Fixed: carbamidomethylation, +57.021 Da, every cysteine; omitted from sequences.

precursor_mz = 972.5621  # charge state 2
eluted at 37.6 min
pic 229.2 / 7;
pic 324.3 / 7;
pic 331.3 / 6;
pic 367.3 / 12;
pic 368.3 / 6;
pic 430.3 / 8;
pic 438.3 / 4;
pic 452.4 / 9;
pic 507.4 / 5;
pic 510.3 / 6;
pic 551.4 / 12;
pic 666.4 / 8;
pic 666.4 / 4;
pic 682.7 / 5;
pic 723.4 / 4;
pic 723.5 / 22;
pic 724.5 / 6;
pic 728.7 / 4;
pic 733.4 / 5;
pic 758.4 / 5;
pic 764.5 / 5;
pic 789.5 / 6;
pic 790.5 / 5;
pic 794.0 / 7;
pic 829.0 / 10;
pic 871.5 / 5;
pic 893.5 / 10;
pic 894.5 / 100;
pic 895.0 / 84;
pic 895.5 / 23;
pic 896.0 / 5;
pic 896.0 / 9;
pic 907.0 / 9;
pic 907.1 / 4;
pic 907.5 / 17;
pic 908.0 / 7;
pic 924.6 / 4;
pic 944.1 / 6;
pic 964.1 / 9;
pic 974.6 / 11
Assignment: GVPIIADGGIQTVGHVVKAL
Reliability: 0.99
Could also be: none close
Modified residues: none
Molecular formula: C88H150N24O25
Monoisotopic mass: 1943.1204 Da
Protein match: Inosine-5'-monophosphate dehydrogenase 1 (IMPDH1, P20839)
Protein's organism: Homo sapiens
Interpreted peaks:
331.3 y3
367.3 b4
430.3 y4
452.4 a5
551.4 b6
666.4 y6 or b7
723.5 b8 or y7
789.5 y16²⁺
893.5 b10
894.5 y18²⁺
907.0 b19²⁺
944.1 y19²⁺

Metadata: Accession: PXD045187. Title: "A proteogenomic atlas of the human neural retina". Source organism: Homo sapiens. Proteolysis: chymotrypsin. The mass spectrometer was timsTOF Pro 2. Low-resolution MS/MS; allow 0.5 m/z on fragment masses.